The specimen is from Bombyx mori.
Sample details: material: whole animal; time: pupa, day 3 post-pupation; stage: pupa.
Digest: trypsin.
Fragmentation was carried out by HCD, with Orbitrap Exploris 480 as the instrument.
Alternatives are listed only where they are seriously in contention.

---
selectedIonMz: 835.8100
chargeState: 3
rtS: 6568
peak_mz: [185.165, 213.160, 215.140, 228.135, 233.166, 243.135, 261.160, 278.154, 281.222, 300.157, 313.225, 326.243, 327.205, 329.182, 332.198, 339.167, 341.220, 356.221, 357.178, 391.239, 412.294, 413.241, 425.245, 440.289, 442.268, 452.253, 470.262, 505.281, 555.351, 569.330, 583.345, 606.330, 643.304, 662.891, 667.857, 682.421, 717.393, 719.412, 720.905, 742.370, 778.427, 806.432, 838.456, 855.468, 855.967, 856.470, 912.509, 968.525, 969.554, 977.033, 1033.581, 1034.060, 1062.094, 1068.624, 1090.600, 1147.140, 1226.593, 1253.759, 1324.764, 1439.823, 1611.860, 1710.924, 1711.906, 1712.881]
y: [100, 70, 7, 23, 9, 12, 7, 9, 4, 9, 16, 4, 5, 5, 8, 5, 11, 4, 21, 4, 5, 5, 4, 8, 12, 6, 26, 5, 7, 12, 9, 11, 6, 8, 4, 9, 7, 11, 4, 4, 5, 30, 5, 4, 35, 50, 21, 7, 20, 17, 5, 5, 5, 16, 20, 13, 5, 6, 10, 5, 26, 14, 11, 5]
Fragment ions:
185.165: a2
213.160: b2
215.140: internal LT
228.135: internal NL
243.135: internal LE
278.154: y2
300.157: internal GLE
326.243: b3
327.205: internal VLGG
329.182: internal LTN
341.220: internal LGGL
356.221: internal LEI
357.178: internal GGLE
391.239: y3
412.294: a5
413.241: internal GLEI
440.289: b5
442.268: internal LTNL
505.281: y4
606.330: y5
662.891: y11²⁺
682.421: b7
719.412: y6
806.432: y14²⁺
838.456: y7-H2O
855.967: y15²⁺
856.470: y7
912.509: y16²⁺
968.525: y17-NH3²⁺
969.554: y8
977.033: y17²⁺
1033.581: y18²⁺
1062.094: y19²⁺
1068.624: y9
1090.600: y20²⁺
1147.140: y21²⁺
1253.759: y10
1324.764: y11
1439.823: y12
1611.860: y14
1710.924: y15
Peptide matches:
1) LVLGGLEIVGDDAK[+57.0215]VIHLTNLMK (90%)
Modified residues: carbamidomethylation on K14
Elemental formula: C112H193N29O33S
Monoisotopic mass: 2504.4036 Da
Error: +1.8 ppm
Share of listed intensity explained: 79%
Cleavages seen: 19 of 22
Precursor neutral mass: 2504.408 Da
Residues whose order the peaks leave open: L1-V2, G10-D11, M22-K23